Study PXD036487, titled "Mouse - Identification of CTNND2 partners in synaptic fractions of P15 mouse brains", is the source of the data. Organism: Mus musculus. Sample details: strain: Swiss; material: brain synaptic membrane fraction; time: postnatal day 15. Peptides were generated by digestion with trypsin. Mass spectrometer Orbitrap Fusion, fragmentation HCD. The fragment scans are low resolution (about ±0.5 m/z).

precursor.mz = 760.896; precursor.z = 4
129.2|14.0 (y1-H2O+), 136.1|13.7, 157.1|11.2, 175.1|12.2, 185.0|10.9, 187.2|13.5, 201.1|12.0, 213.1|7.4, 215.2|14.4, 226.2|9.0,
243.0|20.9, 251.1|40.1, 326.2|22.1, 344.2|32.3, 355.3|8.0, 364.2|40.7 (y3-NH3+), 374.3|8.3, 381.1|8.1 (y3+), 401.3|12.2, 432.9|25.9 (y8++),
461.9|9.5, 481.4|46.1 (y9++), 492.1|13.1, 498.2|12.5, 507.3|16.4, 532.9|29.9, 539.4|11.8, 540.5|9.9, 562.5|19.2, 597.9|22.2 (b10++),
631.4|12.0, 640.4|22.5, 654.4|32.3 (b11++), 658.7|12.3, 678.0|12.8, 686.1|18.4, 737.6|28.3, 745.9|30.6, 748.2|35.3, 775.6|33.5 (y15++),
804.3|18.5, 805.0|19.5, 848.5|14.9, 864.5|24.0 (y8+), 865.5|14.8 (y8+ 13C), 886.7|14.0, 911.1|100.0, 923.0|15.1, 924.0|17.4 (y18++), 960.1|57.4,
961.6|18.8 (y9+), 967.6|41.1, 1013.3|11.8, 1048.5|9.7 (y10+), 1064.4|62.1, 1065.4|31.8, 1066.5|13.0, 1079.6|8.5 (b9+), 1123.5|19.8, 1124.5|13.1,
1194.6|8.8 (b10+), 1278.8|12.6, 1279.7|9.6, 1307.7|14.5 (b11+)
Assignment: VKEVHDELEDLPSPPPPLSPPPTTSPHK 90%
Modified residues: none
Chemical formula: C137H214N34O44
Matched intensity: 25%
Bond coverage: 8 of 27
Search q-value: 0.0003
Source protein: Gephyrin (Gphn, Q8BUV3)
Organism: Mus musculus
Neutral mass: 3039.555 Da